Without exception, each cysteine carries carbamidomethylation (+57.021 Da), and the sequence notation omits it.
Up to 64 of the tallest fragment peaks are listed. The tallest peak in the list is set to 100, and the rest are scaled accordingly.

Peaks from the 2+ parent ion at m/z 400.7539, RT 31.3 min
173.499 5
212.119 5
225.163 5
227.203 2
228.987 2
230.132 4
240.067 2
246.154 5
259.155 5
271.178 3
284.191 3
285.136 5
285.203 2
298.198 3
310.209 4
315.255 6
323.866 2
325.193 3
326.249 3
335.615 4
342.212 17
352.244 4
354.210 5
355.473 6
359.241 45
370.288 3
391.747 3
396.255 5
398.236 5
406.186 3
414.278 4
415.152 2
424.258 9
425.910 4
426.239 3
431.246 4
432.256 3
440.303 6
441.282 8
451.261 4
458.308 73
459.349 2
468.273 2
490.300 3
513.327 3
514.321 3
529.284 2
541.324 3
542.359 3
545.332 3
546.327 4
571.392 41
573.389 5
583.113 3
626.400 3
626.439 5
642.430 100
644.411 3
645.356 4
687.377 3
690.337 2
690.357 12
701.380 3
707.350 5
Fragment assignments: y2+ (246.15), y3+ (359.24), y4+ (458.31), y5+ (571.39), y6+ (642.43), y3-NH3+ (342.21), y4-NH3+ (441.28), b5-H2O+ (424.26), prec-H2O++ (391.75)
Proposed sequence: GTALVLAR
Certainty: 99%
Modifications: none; Intensity explained: 60%; From protein: Transportin-3 (TNPO3, Q9Y5L0); Species: Homo sapiens; Order not fixed by the main ion series: G1-T2, A7-R8

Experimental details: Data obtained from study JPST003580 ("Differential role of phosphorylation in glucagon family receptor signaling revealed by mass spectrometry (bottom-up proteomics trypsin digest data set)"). The origin of the sample is Homo sapiens. Conditions of this sample: strain: FreeStyle 293-F; material: cells; treatment: glucagon (1-29); dose: 1 µM; time: 10 min. The protease here was trypsin.